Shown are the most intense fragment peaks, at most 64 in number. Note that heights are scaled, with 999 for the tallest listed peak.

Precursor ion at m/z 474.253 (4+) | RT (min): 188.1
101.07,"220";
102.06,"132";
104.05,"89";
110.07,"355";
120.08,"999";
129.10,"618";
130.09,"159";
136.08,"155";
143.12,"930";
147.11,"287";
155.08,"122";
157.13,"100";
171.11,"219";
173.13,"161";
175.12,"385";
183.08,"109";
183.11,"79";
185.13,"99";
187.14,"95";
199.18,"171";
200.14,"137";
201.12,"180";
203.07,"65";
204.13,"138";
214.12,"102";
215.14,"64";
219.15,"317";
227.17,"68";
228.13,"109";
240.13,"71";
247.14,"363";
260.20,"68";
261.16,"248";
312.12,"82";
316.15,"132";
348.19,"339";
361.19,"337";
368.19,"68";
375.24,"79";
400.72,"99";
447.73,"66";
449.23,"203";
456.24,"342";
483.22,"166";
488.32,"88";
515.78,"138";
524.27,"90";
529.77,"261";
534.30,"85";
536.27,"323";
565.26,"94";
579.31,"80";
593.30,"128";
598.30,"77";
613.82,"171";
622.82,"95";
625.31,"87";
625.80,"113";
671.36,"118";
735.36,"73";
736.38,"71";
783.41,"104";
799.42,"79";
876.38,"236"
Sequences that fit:
#1 KQELFHQFVSLSTSGGK at M+1 [probable]
Modified residues: none | Calculated mass: 1891.9792 Da | Matched intensity: 45% | Bond coverage: 11 of 16 | Source protein: HEAT repeat-containing protein 1 (HEATR1, Q9H583) | Protein positions: 456-472 | Species: Homo sapiens | Neutral mass: 1892.983 Da (M+1 peak) | Order not shown by the fragments: K1-H6
Explained peaks:
* 101.07 = imm(Q)
* 102.06 = imm(E)
* 110.07 = imm(H)
* 120.08 = b2-H2O++
* 129.10 = y1-H2O+
* 130.09 = y1-NH3+
* 147.11 = y1+
* 204.13 = y2+
* 240.13 = b2-NH3+
* 261.16 = y3+
* 348.19 = y4+
* 447.73 = b7-NH3++
* 449.23 = y5+
* 456.24 = b7++
* 529.77 = b8++
* 536.27 = y6+
* 579.31 = b9++
* 613.82 = b10-H2O++
* 622.82 = b10++
* 736.38 = y8+
* 783.41 = b6+

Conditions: Sample origin: Homo sapiens. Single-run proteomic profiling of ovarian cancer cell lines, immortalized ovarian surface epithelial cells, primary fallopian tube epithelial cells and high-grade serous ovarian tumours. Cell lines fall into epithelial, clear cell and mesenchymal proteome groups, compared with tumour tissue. Experimental condition: material: cell line; strain: TYKNUCP. Digested with trypsin. For these spectra the fragmentation method was HCD.